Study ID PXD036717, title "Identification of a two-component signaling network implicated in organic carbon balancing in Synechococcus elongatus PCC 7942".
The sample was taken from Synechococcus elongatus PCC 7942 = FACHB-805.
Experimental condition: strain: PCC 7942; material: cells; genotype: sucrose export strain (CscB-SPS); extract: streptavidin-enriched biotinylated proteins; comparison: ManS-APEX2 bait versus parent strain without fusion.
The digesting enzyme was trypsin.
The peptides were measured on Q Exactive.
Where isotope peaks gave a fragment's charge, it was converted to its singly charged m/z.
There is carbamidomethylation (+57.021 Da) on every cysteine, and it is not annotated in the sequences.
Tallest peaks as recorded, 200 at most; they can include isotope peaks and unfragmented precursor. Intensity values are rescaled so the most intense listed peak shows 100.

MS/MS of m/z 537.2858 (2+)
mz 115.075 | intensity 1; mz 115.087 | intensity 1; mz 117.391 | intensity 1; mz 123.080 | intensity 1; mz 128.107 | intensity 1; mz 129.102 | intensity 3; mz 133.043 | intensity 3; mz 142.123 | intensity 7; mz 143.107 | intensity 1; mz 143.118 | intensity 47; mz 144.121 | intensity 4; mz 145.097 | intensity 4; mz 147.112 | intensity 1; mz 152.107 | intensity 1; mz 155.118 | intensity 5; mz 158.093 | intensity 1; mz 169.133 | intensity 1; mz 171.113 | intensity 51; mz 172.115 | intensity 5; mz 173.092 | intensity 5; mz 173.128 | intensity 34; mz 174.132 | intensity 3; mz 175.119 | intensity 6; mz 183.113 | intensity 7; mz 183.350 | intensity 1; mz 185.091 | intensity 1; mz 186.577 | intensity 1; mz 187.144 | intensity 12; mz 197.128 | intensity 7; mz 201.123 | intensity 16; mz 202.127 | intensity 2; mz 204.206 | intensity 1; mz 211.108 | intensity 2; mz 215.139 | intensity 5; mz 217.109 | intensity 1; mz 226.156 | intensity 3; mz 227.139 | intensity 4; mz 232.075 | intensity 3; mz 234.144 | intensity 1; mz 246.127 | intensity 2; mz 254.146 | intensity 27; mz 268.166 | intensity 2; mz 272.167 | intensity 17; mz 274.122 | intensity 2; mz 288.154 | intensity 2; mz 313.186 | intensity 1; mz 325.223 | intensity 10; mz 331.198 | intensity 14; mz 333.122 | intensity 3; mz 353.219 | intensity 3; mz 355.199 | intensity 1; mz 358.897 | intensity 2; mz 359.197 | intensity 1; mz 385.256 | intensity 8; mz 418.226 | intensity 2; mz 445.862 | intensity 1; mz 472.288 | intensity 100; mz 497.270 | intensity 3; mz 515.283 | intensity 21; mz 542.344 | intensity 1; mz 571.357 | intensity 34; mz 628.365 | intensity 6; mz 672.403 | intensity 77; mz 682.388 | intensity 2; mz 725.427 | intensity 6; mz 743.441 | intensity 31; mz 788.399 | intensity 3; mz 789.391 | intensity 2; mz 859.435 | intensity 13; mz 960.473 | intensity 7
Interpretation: ITACLPSPSK
How sure: very strong
Other contenders: none close
Calculated mass: 1072.5587 Da | Mass error: -1.5 ppm | Explained intensity: 16% | Bond coverage: 9 of 9 | Source protein: Phycobilisome 7.8 kDa linker polypeptide, allophycocyanin-associated, core (apcC, P06114) | Position in protein: 6-15 | Protein's organism: Synechococcus sp. | Residues the ladder does not order: none
Peak identities:
147.112: y1
234.144: y2
331.198: y3
418.226: y4
515.283: y5
628.365: y6
788.399: y7
859.435: y8
960.473: y9
215.139: b2
129.102: y1-H2O
313.186: y3-H2O
497.270: y5-H2O
197.128: b2-H2O
268.166: b3-H2O
187.144: a2
133.043: imm C(cam)